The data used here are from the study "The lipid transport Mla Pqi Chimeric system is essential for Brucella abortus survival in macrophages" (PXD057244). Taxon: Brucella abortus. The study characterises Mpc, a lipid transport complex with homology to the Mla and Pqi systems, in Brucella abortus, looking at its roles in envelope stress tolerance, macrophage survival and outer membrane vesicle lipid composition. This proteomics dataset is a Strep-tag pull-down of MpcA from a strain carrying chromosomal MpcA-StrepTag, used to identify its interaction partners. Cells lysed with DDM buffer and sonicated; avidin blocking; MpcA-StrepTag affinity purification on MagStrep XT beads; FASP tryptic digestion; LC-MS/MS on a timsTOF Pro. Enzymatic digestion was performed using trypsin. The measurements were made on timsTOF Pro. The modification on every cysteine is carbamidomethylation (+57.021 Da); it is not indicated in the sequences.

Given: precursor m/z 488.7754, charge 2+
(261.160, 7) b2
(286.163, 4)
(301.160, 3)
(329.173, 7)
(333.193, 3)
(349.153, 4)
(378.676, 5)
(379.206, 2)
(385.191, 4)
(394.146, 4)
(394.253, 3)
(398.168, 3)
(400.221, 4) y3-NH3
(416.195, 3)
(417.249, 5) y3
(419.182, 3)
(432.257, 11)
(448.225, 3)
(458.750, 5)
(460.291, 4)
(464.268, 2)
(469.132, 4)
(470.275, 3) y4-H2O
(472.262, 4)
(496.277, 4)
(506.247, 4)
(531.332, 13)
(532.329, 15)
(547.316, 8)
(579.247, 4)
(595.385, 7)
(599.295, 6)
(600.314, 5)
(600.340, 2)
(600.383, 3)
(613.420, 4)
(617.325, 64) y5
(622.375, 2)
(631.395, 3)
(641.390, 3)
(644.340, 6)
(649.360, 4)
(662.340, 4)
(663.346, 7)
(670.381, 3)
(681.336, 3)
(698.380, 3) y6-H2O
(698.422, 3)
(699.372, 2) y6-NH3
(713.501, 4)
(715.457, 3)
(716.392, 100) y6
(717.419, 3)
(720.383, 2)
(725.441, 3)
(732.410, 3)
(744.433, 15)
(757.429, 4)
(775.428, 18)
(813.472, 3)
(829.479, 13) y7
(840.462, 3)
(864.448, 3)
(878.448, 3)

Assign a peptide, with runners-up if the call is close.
{"FIVEAIER": "very high"}

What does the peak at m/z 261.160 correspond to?
The peak at m/z 261.160 is assigned to b2, which represents the first 2 residues (FI), charge 1+.

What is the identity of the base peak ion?
Peak at m/z 716.392, assigned y6: the last 6 residues (VEAIER), charge 1+.

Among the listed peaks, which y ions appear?
y3, y5, y6 and y7.

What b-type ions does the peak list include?
b2.